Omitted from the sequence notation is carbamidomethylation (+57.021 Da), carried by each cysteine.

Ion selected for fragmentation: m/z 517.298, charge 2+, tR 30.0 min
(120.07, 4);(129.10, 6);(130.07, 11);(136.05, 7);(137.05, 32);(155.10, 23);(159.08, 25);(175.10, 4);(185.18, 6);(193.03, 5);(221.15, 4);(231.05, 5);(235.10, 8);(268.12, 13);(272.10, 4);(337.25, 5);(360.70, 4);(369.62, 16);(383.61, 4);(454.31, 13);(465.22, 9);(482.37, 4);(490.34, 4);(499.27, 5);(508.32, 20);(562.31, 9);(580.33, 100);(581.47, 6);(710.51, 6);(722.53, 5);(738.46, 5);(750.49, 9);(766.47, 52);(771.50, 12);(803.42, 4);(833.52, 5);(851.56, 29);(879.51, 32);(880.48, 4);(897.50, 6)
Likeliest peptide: R[Label:13C(6)15N(4)]VAQDWLK[Label:13C(6)15N(2)]
How sure: 99%
Next best: n/a
Elemental formula: C34[13C]12H74N8[15N]6O12
Theoretical neutral mass: 1032.5835 Da
Share of listed intensity explained: 74%
Neutral mass: 1032.581 Da
Order not fixed by the main ion series: R1-A3
Peak annotations: 155.10 -> y1, 268.12 -> y2, 454.31 -> y3, 337.25 -> b3, 465.22 -> b4, 580.33 -> b5, 766.47 -> b6, 879.51 -> b7, 137.05 -> y1-H2O, 750.49 -> y6-H2O, 562.31 -> b5-H2O, 738.46 -> a6, 851.56 -> a7, 508.32 -> prec-H2O 2+, 159.08 -> W immonium, 581.47 -> b5 13C, 880.48 -> b7 13C

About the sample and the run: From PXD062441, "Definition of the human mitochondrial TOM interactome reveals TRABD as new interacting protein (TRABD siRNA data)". Biological source: Homo sapiens. Sample conditions: strain: HEK293 Flp-In T-REx; material: whole cell lysate; medium: SILAC DMEM high glucose with 10% dialyzed FBS; time: 72 h after siRNA transfection; silac mix: TRABD siRNA versus non-targeting siRNA. Peptides were produced with trypsin as the protease. Note that the data were acquired on Orbitrap Ascend with HCD fragmentation. Expect fragment mass errors of up to 0.5 m/z.